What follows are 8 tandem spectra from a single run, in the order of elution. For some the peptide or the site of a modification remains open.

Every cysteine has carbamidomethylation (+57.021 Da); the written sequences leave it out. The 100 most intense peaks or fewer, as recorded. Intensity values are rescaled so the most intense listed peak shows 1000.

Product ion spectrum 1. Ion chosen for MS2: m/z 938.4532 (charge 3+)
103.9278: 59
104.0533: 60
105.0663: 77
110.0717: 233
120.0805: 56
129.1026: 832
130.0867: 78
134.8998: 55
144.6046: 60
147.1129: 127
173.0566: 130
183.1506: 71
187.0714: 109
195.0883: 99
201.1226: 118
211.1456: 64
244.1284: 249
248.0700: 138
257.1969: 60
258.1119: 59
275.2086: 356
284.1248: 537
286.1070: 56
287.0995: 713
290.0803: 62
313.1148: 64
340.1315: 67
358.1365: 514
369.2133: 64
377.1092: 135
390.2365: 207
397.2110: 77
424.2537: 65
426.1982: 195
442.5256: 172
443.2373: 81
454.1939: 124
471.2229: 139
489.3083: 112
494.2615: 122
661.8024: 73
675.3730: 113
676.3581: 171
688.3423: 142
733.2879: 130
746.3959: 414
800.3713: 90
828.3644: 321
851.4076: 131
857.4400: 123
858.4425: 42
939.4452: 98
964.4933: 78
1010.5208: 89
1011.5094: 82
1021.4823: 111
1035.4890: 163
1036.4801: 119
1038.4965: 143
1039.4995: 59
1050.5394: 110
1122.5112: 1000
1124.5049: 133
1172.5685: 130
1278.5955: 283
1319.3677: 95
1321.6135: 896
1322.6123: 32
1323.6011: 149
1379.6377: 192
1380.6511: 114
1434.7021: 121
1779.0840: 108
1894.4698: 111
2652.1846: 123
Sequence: N[Deamidated]GNALYGHPLPADITGVSCEAGEVDKK
Confidence in the match: 0.95
Elemental formula: C120H189N33O43S
Explained peaks: 110.0717 imm. H | 129.1026 y1-H2O | 130.0867 y1-NH3 | 147.1129 y1 | 173.0566 b2 | 183.1506 PL-CO internal | 187.0714 AD internal | 195.0883 GH internal | 211.1456 PL internal | 244.1284 DK internal | 248.0700 SC internal | 257.1969 y2-H2O | 275.2086 y2 | 284.1248 PAD internal | 287.0995 b3 | 290.0803 CE internal | 340.1315 b4-H2O | 358.1365 b4 | 390.2365 y3 | 397.2110 LPAD internal | 454.1939 b5-NH3 | 471.2229 b5 | 489.3083 y4 | 494.2615 PLPAD internal | 675.3730 y6 | 746.3959 y7 | 800.3713 a8 | 828.3644 b8 | 857.4400 y8-H2O | 858.4425 y8-H2O iso1 | 1021.4823 b10-NH3 | 1035.4890 y9 | 1038.4965 b10 | 1039.4995 b10 iso1 | 1122.5112 y10 | 1278.5955 y12 | 1321.6135 b13 | 1322.6123 b13 iso1 | 1379.6377 y13 | 1380.6511 y13 iso1 | 1434.7021 b14

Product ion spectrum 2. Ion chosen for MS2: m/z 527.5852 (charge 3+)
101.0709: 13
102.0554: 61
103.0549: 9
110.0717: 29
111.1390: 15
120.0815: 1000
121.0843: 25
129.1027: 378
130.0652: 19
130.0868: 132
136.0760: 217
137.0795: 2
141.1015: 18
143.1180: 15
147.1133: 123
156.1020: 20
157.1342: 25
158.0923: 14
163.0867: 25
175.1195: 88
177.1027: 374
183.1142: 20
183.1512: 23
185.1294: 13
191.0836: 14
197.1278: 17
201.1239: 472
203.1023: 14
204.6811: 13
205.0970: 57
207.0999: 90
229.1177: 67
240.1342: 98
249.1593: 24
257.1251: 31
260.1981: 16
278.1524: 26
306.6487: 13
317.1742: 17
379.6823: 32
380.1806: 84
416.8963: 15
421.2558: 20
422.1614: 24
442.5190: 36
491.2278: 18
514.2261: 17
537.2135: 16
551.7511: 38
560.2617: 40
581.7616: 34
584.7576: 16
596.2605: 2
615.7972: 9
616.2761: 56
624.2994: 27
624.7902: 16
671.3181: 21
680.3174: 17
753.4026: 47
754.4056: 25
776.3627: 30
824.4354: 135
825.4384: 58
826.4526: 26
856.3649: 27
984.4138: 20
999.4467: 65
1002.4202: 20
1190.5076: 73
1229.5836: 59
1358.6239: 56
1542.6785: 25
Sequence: GFEKVEDALYLMK + a calcium ion in place of two protons (+37.947 Da) (site open)
Confidence in the match: 0.90
Explained peaks: 102.0554 imm. E | 120.0815 imm. F | 121.0843 imm. F iso1 | 129.1027 y1-H2O | 130.0868 y1-NH3 | 136.0760 imm. Y | 137.0795 imm. Y iso1 | 147.1133 y1 | 157.1342 AL-CO internal | 177.1027 a2 | 185.1294 AL internal | 205.0970 b2 | 278.1524 y2 | 422.1614 b7^2+ | 514.2261 b9^2+ | 551.7511 y9-NH3^2+ | 560.2617 y9^2+ | 615.7972 y10-NH3^2+ | 624.2994 y10^2+ | 680.3174 y11-NH3^2+ | 1002.4202 y8-H2O | 1190.5076 b10 | 1229.5836 y10-H2O | 1358.6239 y11-H2O

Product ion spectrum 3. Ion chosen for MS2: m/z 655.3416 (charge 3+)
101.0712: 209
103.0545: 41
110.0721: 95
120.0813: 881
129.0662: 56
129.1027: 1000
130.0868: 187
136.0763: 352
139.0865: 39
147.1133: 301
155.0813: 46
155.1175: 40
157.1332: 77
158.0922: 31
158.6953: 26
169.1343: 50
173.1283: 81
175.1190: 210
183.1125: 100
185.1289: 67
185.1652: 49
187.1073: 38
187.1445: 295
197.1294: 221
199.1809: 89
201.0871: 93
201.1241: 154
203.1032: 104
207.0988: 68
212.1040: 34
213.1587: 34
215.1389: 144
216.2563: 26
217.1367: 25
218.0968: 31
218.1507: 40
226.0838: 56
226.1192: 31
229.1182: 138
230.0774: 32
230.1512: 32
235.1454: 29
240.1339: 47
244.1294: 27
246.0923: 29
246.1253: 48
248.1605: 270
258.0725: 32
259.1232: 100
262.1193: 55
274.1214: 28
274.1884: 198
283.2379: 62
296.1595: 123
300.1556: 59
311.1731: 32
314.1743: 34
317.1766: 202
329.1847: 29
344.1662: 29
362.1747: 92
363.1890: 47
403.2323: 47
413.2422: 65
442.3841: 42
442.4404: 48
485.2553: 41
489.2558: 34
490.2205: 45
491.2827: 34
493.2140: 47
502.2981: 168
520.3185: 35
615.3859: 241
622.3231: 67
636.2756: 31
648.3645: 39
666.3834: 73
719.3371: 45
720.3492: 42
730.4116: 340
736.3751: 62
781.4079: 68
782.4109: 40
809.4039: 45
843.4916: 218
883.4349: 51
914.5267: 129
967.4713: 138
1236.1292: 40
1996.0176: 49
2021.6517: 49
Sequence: LTM[Oxidation]MLNSNQALDIVEVR picked at isotope +1
Confidence in the match: 0.95
Elemental formula: C82H143N23O28S2
Explained peaks: 101.0712 imm. Q | 158.0922 y1-NH3 | 175.1190 y1 | 187.1445 a2 | 197.1294 b2-H2O | 215.1389 b2 | 274.1884 y2 | 300.1556 ALD internal | 344.1662 b3-H2O | 362.1747 b3 | 403.2323 y3 | 413.2422 y7-H2O^2+ | 493.2140 b4 | 502.2981 y4 | 615.3859 y5 | 720.3492 b6 | 730.4116 y6 | 843.4916 y7 | 914.5267 y8

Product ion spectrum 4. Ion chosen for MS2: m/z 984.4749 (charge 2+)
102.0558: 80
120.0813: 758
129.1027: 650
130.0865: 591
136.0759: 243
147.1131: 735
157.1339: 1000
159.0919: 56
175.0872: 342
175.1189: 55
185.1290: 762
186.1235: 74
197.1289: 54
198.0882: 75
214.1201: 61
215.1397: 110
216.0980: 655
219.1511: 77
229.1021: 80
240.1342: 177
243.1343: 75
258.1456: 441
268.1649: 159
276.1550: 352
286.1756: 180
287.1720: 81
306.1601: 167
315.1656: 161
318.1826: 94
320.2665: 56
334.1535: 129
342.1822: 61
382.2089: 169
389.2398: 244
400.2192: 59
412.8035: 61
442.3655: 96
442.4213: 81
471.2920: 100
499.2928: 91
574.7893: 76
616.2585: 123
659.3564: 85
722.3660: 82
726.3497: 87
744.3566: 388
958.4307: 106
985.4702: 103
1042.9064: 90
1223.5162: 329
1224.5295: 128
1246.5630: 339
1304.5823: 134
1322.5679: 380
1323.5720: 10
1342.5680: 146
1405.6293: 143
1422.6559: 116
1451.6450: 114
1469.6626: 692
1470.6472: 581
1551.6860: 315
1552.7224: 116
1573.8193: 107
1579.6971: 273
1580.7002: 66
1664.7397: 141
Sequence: ALTNVFVNSYDGFELEK, carrying a sodium ion in place of a proton (+21.982 Da) at an undetermined site
Confidence in the match: 0.90
Explained peaks: 102.0558 imm. E | 120.0813 imm. F | 129.1027 y1-H2O | 130.0865 y1-NH3 | 136.0759 imm. Y | 147.1131 y1 | 157.1339 a2 | 185.1290 b2 | 186.1235 NV-CO internal | 197.1289 LT-H2O internal | 198.0882 TN-H2O internal | 214.1201 NV internal | 215.1397 LT internal | 216.0980 TN internal | 243.1343 EL internal | 258.1456 y2-H2O | 268.1649 b3-H2O | 276.1550 y2 | 286.1756 b3 | 315.1656 TNV internal | 382.2089 b4-H2O | 389.2398 y3 | 400.2192 b4 | 471.2920 a5 | 499.2928 b5 | 722.3660 y6 | 1223.5162 y10 | 1224.5295 y10 iso1 | 1246.5630 b11 | 1304.5823 y11-H2O | 1322.5679 y11 | 1323.5720 y11 iso1 | 1451.6450 y12-H2O | 1469.6626 y12 | 1551.6860 y13-NH3 | 1579.6971 b14 | 1580.7002 b14 iso1 | 1664.7397 y14-H2O

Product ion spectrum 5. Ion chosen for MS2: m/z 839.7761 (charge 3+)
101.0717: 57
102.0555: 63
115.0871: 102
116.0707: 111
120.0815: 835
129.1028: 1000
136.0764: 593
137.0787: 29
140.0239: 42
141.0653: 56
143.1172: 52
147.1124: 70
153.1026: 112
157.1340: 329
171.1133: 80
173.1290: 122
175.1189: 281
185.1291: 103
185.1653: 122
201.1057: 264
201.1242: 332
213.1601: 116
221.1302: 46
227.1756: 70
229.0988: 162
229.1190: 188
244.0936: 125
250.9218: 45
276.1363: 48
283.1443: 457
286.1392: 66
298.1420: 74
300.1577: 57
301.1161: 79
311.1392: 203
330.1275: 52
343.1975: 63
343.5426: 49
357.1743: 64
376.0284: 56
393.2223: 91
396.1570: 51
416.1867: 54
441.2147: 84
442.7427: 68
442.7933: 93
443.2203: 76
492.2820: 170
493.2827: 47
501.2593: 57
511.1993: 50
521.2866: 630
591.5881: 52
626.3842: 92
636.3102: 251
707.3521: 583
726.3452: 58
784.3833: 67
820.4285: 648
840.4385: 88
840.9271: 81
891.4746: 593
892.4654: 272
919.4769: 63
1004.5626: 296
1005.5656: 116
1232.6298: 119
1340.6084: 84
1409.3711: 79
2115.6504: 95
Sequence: GLKVDIDLSIDDPMLALADQFAR picked at isotope +1
Confidence in the match: 0.99
Elemental formula: C111H182N28O36S
Explained peaks: 101.0717 imm. Q | 120.0815 imm. F | 143.1172 a2 | 153.1026 b2-H2O | 157.1340 LA-CO internal | 171.1133 b2 | 173.1290 LS-CO internal | 175.1189 y1 | 185.1291 LA internal | 201.1057 PM-CO internal | 201.1242 LS internal | 229.0988 PM internal | 229.1190 DI internal | 244.0936 DQ internal | 276.1363 QF internal | 300.1577 LAD internal | 343.1975 KVD internal | 393.2223 y3 | 521.2866 y4 | 626.3842 b6 | 636.3102 y5 | 707.3521 y6 | 820.4285 y7 | 891.4746 y8 | 1004.5626 y9 | 1005.5656 y9 iso1 | 1232.6298 y11

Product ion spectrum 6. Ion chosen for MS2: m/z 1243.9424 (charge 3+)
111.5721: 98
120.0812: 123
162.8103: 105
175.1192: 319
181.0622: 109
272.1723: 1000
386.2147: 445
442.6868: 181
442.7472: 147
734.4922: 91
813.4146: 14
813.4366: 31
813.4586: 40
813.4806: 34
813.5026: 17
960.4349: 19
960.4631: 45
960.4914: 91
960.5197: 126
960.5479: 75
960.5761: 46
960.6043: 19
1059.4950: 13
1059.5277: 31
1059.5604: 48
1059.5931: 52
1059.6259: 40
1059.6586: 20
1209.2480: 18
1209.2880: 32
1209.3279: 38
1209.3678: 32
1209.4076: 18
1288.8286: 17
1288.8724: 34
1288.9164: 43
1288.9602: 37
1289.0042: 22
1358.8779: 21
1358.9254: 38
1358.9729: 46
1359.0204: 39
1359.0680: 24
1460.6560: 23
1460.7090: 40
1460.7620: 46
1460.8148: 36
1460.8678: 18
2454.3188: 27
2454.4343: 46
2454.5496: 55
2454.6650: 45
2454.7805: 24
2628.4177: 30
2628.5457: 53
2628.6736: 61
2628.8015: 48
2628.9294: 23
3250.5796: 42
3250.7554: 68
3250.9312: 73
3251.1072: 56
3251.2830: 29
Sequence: IQNNVSLYDDIIIEDDVFCGPSCVFTNVINPR picked at isotope +3
Confidence in the match: 0.55
Explained peaks: 120.0812 imm. F | 175.1192 y1 | 272.1723 y2 | 386.2147 y3 | 813.4586 y7 | 960.5197 y8 | 1059.5931 y9

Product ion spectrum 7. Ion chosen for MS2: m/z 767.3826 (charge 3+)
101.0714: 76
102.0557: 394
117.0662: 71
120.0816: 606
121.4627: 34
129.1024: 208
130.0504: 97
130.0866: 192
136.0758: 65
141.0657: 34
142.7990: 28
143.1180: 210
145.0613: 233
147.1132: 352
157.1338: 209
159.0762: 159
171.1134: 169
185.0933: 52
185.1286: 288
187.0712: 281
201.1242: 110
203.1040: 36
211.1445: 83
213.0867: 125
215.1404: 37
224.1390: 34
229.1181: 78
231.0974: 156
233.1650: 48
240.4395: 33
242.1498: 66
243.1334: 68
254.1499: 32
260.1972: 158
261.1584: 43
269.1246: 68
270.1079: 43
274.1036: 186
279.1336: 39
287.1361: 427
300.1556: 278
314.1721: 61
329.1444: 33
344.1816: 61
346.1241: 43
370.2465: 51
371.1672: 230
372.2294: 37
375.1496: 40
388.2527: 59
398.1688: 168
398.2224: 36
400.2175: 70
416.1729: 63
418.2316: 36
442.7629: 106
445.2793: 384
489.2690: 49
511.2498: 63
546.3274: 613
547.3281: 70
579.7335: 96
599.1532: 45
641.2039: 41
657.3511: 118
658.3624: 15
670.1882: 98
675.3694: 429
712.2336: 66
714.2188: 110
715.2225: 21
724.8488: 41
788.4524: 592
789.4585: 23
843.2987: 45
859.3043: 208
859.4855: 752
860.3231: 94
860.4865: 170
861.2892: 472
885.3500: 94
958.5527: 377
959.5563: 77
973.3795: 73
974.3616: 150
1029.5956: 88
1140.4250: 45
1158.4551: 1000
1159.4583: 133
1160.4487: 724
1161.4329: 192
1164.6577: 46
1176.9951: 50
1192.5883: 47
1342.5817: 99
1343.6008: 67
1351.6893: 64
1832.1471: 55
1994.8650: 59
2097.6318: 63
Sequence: SGETEDAFIADLAVALETGQIK plus a sodium ion in place of a proton (+21.982 Da), site not determined
Confidence in the match: 0.90
Explained peaks: 101.0714 imm. Q | 102.0557 imm. E | 117.0662 a2 | 120.0816 imm. F | 129.1024 y1-H2O | 130.0866 y1-NH3 | 141.0657 TG-H2O internal | 143.1180 AV-CO internal | 145.0613 b2 | 147.1132 y1 | 157.1338 IA-CO internal | 159.0762 TG internal | 171.1134 AV internal | 185.1286 IA internal | 187.0712 GE internal | 201.1242 DL-CO internal | 203.1040 ET-CO internal | 213.0867 ET-H2O internal | 215.1404 LE-CO internal | 229.1181 DL internal | 231.0974 ET internal | 233.1650 FI-CO internal | 242.1498 QI internal | 243.1334 LE internal | 260.1972 y2 | 261.1584 FI internal | 269.1246 TGQ-H2O internal | 274.1036 b3 | 287.1361 TGQ internal | 300.1556 IAD internal | 314.1721 ALE internal | 344.1816 LET internal | 370.2465 y3-H2O | 375.1496 b4 | 388.2527 y3 | 400.2175 TGQI internal | 445.2793 y4 | 546.3274 y5 | 547.3281 y5 iso1 | 641.2039 b6 | 657.3511 y6-H2O | 675.3694 y6 | 712.2336 b7 | 788.4524 y7 | 789.4585 y7 iso1 | 859.3043 b8 | 859.4855 y8 | 860.4865 y8 iso1 | 958.5527 y9 | 959.5563 y9 iso1 | 1029.5956 y10 | 1158.4551 b11 | 1159.4583 b11 iso1 | 1342.5817 b13

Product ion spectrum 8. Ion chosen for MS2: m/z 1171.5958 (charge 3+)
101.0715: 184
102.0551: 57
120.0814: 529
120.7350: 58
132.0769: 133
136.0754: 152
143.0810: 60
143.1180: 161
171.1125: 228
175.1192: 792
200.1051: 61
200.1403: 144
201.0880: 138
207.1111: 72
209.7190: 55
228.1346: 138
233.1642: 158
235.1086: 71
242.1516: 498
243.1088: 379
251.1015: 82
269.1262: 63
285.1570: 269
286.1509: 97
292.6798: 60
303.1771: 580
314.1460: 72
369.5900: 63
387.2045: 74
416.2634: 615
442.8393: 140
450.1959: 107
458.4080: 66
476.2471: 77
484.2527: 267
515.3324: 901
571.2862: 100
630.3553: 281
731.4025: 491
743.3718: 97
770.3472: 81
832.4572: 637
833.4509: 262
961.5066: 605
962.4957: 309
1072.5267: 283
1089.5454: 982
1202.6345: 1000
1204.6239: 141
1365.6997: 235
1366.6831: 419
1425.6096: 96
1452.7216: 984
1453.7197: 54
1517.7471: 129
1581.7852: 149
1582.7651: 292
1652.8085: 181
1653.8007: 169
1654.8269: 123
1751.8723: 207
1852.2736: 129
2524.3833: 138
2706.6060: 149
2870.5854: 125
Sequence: GLNQASKNIQN[Deamidated]GVSFIQTTEGYLAETTDILQR picked at isotope +2
Confidence in the match: 0.45
Close rivals: GLNQASKN[Deamidated]IQNGVSFIQTTEGYLAETTDILQR picked at isotope +2 [0.05]
Explained peaks, taking the likeliest candidate: 101.0715 imm. Q | 102.0551 imm. E | 120.0814 imm. F | 136.0754 imm. Y | 143.1180 a2 | 171.1125 b2 | 175.1192 y1 | 285.1570 b3 | 286.1509 y2-NH3 | 303.1771 y2 | 314.1460 NQA internal | 416.2634 y3 | 484.2527 b5 | 571.2862 b6

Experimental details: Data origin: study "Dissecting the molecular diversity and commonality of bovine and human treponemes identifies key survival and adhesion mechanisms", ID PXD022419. Proteins were cut into peptides with trypsin. Mass spectrometer: Q Exactive.